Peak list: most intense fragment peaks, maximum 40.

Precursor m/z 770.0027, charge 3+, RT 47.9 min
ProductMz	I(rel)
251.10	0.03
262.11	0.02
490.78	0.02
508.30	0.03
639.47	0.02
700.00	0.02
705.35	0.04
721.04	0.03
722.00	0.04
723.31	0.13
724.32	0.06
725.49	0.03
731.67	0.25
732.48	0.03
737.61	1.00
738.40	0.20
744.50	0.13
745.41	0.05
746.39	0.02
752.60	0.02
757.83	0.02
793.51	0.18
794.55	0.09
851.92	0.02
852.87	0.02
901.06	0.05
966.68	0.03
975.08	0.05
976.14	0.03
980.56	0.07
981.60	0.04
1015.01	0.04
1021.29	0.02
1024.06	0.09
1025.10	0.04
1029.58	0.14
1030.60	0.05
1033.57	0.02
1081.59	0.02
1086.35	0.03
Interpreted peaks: 262.11 [y2], 508.30 [y4], 793.51 [y13^2], 1029.58 [y17^2], 251.10 [b2], 723.31 [b6], 490.78 [b8^2], 639.47 [b11^2], 901.06 [b15^2], 966.68 [b16^2], 1024.06 [b17^2], 744.50 [y13-H3PO4^2], 705.35 [b6-H2O], 851.92 [b15-H3PO4^2], 975.08 [b17-H3PO4^2], 1015.01 [b17-H2O^2], 737.61 [parent-H3PO4^3], 724.32 [b6+i]
Proposed peptide: HLTQQDTRPAEQS(ph)LDMDDK
Confidence: 0.95
Molecular formula: C90H147N28O39PS | Explained intensity: 64% | Backbone bonds with an ion: 7 of 18 | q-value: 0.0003 | Source protein: Band 4.1-like protein 1 (Epb41l1, Q9Z2H5) | Residues: 48-66 | Species: Mus musculus | Order not shown by the fragments: H1-L2, T3-D6, T7-R8, P9-E11, Q12-D15, D18-K19

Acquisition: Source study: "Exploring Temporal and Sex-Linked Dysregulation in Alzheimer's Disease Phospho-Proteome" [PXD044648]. Species of origin: Mus musculus. The sample: material: hippocampus; time: 9 months of age; extract: TiO2-enriched phosphopeptides. Proteolysis: trypsin. Data were collected with CID fragmentation on LTQ Orbitrap Elite. Fragment masses are of low resolution, good to about 0.5 m/z.